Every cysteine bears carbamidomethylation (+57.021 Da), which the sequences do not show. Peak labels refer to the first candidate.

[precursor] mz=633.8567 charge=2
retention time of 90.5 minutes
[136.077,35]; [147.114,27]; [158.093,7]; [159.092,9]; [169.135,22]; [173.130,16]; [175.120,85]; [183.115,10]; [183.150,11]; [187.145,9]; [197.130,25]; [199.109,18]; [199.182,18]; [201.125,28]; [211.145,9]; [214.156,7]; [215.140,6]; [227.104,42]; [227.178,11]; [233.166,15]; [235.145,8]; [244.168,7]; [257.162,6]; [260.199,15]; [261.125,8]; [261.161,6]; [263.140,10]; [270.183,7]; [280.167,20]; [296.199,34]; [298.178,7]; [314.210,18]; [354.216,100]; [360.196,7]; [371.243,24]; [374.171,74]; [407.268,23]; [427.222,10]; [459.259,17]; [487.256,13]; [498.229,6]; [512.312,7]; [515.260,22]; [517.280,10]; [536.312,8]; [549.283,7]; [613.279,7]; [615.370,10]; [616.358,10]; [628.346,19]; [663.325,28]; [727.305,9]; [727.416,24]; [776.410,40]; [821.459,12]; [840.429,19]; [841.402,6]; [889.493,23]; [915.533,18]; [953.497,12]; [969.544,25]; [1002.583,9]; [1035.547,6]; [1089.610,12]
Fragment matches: y1 +R (175.120), y4 +YQM[+15.9949] (613.279), y7 +LLN (953.497), b2 +IS (201.125), b3 +L (314.210), y1-NH3 (158.093), y4-CH4SO (549.283), y5-CH4SO (663.325), y6-CH4SO (776.410), y7-CH4SO (889.493), y8-CH4SO (1002.583), y9-CH4SO (1089.610), b2-H2O (183.115), b3-H2O (296.199), a2 (173.130), imm Y (136.077)
Rank 1: ISLLLNYQM[+15.9949]R
Confidence in the match: 90%
Modified residues: oxidation on M9
Formula: C56H95N15O16S
Theoretical neutral mass: 1265.6802 Da
Share of listed intensity explained: 32%
Backbone bonds with an ion: 4 of 9
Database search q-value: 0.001
Species: Bombyx mori

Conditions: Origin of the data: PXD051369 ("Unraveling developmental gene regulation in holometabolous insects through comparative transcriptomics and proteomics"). The specimen is from Bombyx mori. The sample: material: whole animal; time: egg, freshly laid (white); stage: egg. Digested with trypsin. Instrument used: Orbitrap Exploris 480. Fragmentation used: HCD.